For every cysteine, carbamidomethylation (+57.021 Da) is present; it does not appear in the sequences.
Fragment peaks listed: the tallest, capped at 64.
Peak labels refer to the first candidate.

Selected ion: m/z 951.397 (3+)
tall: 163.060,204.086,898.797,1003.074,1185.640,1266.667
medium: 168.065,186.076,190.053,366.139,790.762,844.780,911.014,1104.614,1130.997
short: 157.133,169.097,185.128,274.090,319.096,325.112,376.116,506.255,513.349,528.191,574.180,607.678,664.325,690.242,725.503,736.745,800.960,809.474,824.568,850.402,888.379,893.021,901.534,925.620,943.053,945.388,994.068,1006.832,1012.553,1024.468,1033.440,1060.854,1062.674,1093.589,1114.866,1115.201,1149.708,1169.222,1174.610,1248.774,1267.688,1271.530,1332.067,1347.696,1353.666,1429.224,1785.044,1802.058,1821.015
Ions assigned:
190.053,b(1)
319.096,b(2)
376.116,b(3)
506.255,y(5)
528.191,b(5)-CH4SO
574.180,b(5)-H2O
664.325,y(7)
850.402,y(8)
888.379,y(26)+++
945.388,precursor-H2O+++
1024.468,y(10)
1130.997,y(22)++
1271.530,y(12)
1332.067,y(26)++
Candidate peptides: {"(+42.01)-M(+15.99)EGSEPVAAHQGEEASCSSWGTGSTNK": "90%"}
Theoretical neutral mass: 2851.1661 Da; Explained intensity: 10%; Bond coverage: 9 of 26; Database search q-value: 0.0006; Precursor neutral mass: 2851.169 Da; Order taken from the database: S4-E5, P6-A15, S16-C17, G21-T22, G23-K27

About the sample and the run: The proteins had been digested by trypsin. Fragmentation type: HCD.